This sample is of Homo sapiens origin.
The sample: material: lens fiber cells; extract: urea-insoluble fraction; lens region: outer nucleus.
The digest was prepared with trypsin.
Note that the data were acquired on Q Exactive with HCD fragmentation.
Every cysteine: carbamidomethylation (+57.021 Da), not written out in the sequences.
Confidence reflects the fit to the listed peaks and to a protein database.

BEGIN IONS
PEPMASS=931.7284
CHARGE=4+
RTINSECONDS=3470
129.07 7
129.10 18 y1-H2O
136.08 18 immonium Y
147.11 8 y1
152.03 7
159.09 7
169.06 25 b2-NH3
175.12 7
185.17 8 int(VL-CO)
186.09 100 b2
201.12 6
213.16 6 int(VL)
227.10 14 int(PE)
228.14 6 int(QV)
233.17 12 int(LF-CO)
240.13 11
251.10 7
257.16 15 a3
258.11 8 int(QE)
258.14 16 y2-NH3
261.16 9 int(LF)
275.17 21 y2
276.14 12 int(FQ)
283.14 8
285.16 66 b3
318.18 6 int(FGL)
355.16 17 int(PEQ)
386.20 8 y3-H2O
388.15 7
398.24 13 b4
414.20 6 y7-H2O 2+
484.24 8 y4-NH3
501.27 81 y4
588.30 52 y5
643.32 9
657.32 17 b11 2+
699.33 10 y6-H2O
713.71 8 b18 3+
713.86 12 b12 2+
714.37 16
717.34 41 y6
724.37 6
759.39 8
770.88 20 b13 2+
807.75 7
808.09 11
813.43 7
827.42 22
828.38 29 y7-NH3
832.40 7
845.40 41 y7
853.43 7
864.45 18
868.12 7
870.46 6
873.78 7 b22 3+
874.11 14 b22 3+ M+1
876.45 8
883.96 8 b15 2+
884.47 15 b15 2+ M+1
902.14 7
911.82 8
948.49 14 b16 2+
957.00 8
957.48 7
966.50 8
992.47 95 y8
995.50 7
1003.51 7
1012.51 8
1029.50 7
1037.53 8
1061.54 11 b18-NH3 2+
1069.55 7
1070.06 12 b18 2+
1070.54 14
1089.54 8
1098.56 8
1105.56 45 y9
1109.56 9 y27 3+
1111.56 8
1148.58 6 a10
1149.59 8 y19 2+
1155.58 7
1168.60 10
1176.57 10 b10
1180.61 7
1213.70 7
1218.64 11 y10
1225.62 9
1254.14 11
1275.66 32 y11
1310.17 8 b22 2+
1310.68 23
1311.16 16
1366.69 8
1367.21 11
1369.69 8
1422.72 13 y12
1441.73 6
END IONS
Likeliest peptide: GQVLFDKVCEHLNLLEKDYFGLLFQESPEQK
Probability: 99%
Modified residues: only the fixed ones; Precursor mass error: +5.1 ppm; Matched intensity: 70%; Cleavages seen: 21 of 30; Source protein: Band 4.1-like protein 2 (EPB41L2, O43491); Residues: 240-270; Protein's organism: Homo sapiens; Precursor neutral mass: 3722.884 Da; Order taken from the database: G1-Q2, F5-E10, K17-D18, P28-E29